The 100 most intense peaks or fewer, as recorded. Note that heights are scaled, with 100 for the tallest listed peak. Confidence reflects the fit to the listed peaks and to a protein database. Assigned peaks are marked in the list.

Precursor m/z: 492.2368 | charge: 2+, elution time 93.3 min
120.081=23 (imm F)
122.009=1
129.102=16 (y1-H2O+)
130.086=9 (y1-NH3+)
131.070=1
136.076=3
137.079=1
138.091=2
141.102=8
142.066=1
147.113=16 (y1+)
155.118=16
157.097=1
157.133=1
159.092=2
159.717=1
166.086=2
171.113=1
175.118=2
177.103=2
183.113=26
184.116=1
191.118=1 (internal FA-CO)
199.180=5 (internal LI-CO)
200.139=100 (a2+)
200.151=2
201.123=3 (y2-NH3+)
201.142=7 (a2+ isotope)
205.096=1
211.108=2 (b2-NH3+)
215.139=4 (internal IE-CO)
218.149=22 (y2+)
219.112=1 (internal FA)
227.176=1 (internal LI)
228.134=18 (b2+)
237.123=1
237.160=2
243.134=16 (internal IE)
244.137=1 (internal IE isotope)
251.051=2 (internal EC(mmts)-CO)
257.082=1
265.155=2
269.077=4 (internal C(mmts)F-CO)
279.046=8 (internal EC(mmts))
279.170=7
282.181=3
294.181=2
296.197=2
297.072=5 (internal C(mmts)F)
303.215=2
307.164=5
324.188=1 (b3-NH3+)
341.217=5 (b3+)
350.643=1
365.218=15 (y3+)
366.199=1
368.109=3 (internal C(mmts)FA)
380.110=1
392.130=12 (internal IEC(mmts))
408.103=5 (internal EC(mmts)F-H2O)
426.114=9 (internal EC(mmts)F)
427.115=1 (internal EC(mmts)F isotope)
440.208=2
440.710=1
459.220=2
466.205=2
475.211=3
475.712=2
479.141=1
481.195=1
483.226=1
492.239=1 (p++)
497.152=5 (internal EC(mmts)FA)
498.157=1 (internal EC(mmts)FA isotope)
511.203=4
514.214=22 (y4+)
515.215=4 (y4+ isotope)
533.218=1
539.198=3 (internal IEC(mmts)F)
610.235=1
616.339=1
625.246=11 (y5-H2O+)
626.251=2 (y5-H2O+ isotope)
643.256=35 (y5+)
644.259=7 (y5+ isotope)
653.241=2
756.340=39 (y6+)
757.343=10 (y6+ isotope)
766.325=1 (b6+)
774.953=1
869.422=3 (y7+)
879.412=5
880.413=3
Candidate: NLIEC(mmts)FAK
Estimated confidence: 50%
Other contenders: NIIEC(mmts)FAK, probability 50%
Neutral mass: 982.459 Da

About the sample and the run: The sample was taken from Marchantia polymorpha. Digestion: trypsin. Mass spectrometer: Orbitrap Exploris 480. Fragmentation method: HCD.